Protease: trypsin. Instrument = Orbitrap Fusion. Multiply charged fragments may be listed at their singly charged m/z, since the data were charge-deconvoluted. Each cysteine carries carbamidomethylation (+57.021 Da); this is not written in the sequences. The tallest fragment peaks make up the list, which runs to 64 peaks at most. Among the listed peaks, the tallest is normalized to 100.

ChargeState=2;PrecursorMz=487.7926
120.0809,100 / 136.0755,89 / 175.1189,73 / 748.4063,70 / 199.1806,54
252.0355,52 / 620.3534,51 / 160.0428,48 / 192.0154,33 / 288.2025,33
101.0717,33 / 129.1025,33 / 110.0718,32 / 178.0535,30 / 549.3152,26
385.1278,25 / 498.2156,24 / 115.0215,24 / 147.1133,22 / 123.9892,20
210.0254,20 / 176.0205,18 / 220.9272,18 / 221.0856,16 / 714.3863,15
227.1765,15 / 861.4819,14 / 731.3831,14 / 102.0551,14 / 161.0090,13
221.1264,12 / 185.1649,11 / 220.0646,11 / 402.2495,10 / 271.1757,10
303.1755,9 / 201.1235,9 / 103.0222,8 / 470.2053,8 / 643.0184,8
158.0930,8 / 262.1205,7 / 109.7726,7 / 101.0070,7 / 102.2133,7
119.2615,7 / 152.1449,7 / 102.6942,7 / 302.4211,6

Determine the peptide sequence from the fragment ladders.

The precursor ion at m/z 487.7926 carries charge 2+, so its neutral mass is 973.571 Da.

For the y series, read from the C-terminus and start from water plus a proton (19.018):
y1 175.1189: +156.1011 = R
y2 303.1755: +128.0566 = Q
y3 402.2495: +99.0740 = V
y4 549.3152: +147.0657 = F
y5 620.3534: +71.0382 = A
y6 748.4063: +128.0529 = Q
y7 861.4819: +113.0756 = L/I
Taking the last y ion from MH+ leaves 113.10 = L/I

Peptide match ILQAFVQR; calc. mass 973.571 Da. The masses do not tell L from I, so that choice is not read from the ladders.

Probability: 0.99
Assigned peaks: 101.0717 (immonium Q), 120.0809 (immonium F), 158.0930 (y(1)-NH3+), 175.1189 (y(1)+), 199.1806 (a(2)+), 227.1765 (b(2)+), 303.1755 (y(2)+), 402.2495 (y(3)+), 549.3152 (y(4)+), 620.3534 (y(5)+), 731.3831 (y(6)-NH3+), 748.4063 (y(6)+), 861.4819 (y(7)+)